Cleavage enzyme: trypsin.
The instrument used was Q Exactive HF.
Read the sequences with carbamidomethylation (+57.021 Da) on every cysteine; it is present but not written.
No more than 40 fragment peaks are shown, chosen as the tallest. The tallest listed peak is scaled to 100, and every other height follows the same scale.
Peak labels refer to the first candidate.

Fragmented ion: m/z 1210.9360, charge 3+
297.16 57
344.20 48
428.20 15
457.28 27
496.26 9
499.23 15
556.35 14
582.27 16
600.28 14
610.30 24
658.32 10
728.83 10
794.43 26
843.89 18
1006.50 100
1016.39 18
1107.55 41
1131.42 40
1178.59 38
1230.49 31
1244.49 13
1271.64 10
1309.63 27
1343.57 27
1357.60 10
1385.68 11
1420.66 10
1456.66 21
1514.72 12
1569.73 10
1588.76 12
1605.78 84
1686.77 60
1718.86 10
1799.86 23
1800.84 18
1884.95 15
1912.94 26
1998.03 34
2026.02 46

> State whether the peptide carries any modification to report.
No modification to report.

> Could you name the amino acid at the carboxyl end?
Lysine (K).

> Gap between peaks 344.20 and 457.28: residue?
Gap 113.08: leucine or isoleucine (L/I), residue mass 113.08.

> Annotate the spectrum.
496.26  y4
610.30  y5 +N
794.43  y7 +AI
1006.50  y9 +PD
1107.55  y10 +T
1178.59  y11 +A
1309.63  y12 +M
1605.78  y15 +PAQ
1718.86  y16 +I
344.20  b3 +MVI
457.28  b4 +L
556.35  b5 +V
1271.64  b11
1385.68  b12 +N
1514.72  b13 +E
1686.77  b15 +GD
843.89  b15²⁺
1799.86  b16 +L
1912.94  b17 +I
2026.02  b18 +I
1420.66  y13-NH3
1588.76  y15-NH3
1998.03  a18
297.16  int PAQ
428.20  int PAQM
499.23  int PAQMA
600.28  int PAQMAT
658.32  int PDAINF

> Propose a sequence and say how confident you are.
MVILVDAEDRENEGDLIIPAQMATPDAINFMAK (very high, 99%)

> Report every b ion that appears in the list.
b3, b4, b5, b11, b12, b13, b15, b16, b17 and b18.

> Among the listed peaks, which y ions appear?
y4, y5, y7, y9, y10, y11, y12, y15 and y16.